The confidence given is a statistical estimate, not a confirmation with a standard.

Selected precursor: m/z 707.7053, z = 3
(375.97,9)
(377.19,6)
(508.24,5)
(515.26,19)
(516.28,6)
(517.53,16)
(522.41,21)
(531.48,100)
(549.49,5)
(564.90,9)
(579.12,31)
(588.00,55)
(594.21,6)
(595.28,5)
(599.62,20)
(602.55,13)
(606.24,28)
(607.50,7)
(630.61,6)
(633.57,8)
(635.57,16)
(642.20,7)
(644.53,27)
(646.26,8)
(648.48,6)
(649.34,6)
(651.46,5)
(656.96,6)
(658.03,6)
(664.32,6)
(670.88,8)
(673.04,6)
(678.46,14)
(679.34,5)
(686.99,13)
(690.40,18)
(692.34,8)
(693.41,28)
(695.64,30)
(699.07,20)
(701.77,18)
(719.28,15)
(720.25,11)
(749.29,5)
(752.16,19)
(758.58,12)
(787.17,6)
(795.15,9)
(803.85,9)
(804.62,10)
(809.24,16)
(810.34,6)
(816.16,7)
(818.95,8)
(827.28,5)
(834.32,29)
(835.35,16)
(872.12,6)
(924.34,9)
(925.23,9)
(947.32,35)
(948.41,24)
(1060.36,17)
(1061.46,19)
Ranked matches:
- (tmt)-VADYMN(deam)HLIDIGVAGFR: 0.98
PTMs: a TMT 6/10/11-plex tag on the N-terminus and deamidation on N6 | Formula: C93[13C]4H150N23[15N]O27S | Intensity explained: 43% | Measured neutral mass: 2120.094 Da | Residues whose order the peaks leave open: V1-D3, Y4-M5, G12-A14, G15-R17
Ions assigned: 606.24 [y6], 719.28 [y7], 834.32 [y8], 947.32 [y9], 1060.36 [y10], 599.62 [y11^2], 656.96 [y12^2], 803.85 [y14^2], 515.26 [b3], 809.24 [b5], 924.34 [b6], 1061.46 [b7], 588.00 [b8^2], 644.53 [b9^2], 758.58 [b11^2], 872.12 [b14^2], 579.12 [b8-18^2 or b8-17^2], 516.28 [b3+i], 810.34 [b5+i], 835.35 [y8+i], 948.41 [y9+i]

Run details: The sample was sourced from Mus musculus. Sample details: material: jejunal tissue. Peptides were produced with trypsin as the protease. Recorded with CID fragmentation (instrument: Orbitrap Fusion Lumos). Fragment masses are of low resolution, good to about 0.5 m/z.